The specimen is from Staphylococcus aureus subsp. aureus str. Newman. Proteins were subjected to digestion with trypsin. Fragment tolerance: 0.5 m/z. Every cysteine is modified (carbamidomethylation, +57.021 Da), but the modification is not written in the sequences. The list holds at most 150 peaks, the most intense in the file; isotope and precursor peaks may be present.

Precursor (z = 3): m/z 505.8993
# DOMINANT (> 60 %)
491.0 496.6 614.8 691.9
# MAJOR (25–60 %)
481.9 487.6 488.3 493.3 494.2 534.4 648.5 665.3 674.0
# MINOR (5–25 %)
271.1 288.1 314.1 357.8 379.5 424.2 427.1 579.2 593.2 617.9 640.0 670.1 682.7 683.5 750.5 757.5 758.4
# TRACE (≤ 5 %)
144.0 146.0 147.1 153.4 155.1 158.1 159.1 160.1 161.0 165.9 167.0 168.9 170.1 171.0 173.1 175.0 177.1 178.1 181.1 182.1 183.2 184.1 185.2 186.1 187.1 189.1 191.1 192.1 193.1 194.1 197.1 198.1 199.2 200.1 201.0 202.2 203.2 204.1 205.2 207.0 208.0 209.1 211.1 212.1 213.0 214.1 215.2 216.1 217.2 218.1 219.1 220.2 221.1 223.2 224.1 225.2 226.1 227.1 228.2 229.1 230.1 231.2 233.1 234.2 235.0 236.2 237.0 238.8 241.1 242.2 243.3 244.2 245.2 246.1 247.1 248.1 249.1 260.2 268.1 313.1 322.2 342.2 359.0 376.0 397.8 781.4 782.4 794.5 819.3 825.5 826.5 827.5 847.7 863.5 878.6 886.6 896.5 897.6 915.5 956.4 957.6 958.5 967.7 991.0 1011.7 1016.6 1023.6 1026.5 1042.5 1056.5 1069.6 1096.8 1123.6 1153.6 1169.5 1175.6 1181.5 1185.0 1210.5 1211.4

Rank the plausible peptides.
WTADSK(+8.01)FENDER(+10.01)
Probability correct: 99%

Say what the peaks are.
185.2  y1
260.2  a2
288.1  b2
314.1  y2
487.6  b8(2+)
579.2  y9(2+)
593.2  b10-H2O(2+) or b10-NH3(2+)
614.8  y10(2+)
665.3  y11(2+)
819.3  y6
826.5  b7-H2O
956.4  b8-NH3
957.6  b8-NH3 M+1

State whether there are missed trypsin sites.
Zero missed sites.